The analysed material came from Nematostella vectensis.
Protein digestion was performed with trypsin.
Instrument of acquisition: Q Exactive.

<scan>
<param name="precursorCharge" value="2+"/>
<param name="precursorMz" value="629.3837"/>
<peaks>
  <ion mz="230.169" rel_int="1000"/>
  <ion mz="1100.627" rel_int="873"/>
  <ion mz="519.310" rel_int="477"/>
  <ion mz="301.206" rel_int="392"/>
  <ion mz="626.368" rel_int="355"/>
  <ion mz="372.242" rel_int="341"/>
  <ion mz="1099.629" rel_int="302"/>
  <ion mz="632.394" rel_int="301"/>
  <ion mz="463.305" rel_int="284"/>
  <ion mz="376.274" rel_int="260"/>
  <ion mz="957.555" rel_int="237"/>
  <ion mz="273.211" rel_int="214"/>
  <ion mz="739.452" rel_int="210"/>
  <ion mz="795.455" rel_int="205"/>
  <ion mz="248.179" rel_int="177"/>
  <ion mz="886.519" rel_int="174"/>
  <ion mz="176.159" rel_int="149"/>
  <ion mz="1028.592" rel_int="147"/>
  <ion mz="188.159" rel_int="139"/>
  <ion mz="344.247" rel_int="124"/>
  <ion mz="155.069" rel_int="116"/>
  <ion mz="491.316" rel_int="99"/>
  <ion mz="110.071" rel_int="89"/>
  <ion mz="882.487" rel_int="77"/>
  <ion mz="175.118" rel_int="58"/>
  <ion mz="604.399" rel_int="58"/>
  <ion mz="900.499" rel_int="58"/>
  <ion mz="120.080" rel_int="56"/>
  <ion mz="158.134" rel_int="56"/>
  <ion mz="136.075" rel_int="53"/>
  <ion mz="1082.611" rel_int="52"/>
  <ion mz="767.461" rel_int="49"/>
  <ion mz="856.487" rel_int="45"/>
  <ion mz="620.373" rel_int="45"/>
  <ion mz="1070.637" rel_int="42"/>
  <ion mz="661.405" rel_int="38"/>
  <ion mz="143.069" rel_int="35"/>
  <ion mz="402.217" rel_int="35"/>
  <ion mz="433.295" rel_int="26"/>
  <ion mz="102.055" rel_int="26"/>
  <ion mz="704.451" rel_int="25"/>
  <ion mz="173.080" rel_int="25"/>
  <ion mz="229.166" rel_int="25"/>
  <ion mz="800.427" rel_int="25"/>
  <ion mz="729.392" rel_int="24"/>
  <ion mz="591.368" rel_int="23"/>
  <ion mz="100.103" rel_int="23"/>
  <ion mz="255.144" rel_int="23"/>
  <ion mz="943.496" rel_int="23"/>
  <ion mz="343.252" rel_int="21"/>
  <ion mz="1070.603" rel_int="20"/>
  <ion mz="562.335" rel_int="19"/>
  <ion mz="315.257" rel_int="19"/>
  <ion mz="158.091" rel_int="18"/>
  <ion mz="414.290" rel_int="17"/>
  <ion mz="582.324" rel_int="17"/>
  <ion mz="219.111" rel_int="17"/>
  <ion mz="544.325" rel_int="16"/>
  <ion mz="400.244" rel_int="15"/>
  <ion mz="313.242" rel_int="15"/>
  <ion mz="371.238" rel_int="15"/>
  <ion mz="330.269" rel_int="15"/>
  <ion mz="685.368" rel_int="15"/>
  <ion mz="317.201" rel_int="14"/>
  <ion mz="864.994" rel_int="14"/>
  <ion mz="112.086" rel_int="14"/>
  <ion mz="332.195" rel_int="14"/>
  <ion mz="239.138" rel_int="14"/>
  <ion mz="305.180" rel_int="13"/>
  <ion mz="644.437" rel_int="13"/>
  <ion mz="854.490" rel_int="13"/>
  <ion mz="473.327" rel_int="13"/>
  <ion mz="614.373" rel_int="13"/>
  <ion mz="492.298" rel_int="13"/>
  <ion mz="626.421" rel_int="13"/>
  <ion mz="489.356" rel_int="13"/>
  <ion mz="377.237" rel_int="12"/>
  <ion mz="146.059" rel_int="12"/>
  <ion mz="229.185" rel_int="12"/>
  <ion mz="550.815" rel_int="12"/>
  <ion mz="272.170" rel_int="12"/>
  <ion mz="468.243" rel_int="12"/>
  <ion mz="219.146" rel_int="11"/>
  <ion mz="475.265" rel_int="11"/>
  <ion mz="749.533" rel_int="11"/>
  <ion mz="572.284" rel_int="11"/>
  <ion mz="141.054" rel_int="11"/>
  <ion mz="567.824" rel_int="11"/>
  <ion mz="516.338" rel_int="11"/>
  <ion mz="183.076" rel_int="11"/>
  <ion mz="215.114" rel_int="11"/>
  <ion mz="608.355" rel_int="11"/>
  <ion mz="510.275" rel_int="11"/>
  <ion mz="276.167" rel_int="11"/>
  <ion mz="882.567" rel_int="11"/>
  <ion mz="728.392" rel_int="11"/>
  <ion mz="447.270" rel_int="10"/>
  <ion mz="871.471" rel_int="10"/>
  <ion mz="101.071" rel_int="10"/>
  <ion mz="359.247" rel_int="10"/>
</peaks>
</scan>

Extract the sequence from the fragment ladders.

The neutral mass is 1256.753 Da for the 2+ precursor at m/z 629.3837.

y ladder (C-terminus first), start = water + proton (19.018):
y1 376.274: +357.256 = K(+229.16)
y2 463.305: +87.031 = S
y3 626.368: +163.063 = Y
y4 739.452: +113.084 = L/I
y5 886.519: +147.067 = F
y6 957.555: +71.036 = A
MH+ exceeds the last y ion by 300.21, corresponding to A with the terminal +229.16

b ions, from the N-terminus, starting at a proton (1.007):
b1 301.206: +300.199 = A with the terminal +229.16
b2 372.242: +71.036 = A
b3 519.310: +147.068 = F
b4 632.394: +113.084 = L/I
b5 795.455: +163.061 = Y
b6 882.487: +87.032 = S
How far from the last b ion to MH+ minus water? 357.26 = K(+229.16)

Peptide: [+229.1629]-AAFLYSK[+229.1629] | calculated mass: 1256.753 Da. The masses do not tell L from I, so that choice is not read from the ladders.

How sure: 0.99
Ion assignments:
- 376.274: y1
- 463.305: y2
- 626.368: y3
- 739.452: y4
- 886.519: y5
- 957.555: y6
- 301.206: b1
- 372.242: b2
- 519.310: b3
- 632.394: b4
- 795.455: b5
- 882.487: b6
- 359.247: y1-NH3
- 608.355: y3-H2O
- 273.211: a1
- 344.247: a2
- 491.316: a3
- 604.399: a4
- 767.461: a5
- 854.490: a6
- 620.373: precursor-H2O++
- 219.111: int. AF
- 332.195: int. AFL
- 120.080: Imm-F
- 136.075: Imm-Y
- 230.169: tag ion